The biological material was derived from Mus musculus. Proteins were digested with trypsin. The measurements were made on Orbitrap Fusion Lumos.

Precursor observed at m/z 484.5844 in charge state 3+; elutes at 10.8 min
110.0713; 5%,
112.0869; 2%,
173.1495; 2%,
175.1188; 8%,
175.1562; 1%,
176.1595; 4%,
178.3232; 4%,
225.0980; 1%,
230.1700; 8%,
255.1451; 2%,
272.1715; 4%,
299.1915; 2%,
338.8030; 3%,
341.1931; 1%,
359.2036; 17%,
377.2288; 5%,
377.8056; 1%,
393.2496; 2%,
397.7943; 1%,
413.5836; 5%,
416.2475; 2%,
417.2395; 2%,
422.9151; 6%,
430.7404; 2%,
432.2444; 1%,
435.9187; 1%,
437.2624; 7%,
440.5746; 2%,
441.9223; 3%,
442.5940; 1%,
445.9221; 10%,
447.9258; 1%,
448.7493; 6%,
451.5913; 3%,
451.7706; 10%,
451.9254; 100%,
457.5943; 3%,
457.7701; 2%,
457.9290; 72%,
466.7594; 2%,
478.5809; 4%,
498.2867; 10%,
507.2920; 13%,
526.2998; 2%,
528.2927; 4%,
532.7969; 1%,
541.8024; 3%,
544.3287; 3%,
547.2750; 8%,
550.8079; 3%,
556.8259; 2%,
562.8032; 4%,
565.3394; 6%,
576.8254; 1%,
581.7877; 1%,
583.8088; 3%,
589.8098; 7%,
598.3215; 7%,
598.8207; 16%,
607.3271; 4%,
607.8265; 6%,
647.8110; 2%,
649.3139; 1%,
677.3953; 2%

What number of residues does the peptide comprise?
Residue count: 8.

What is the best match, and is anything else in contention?
(tmt)-S(ph)SHK(tmt)DSPR
Assignment confidence: 95%
Competing matches: (tmt)-SS(ph)HK(tmt)DSPR 5%

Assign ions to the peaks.
y1	175.12
y2	272.17
y3	359.20
y5^2	416.25
y7^2	528.29
b5^2	547.28
y2-NH3	255.15
y3-H2O	341.19
b5-H3PO4^2	498.29
b6-H3PO4^2	541.80
b6-H2O^2	581.79
prec-H3PO4^3	451.93
prec-H2O^3	478.58
imm H	110.07
imm R-NH3	112.09
cleaved tag	230.17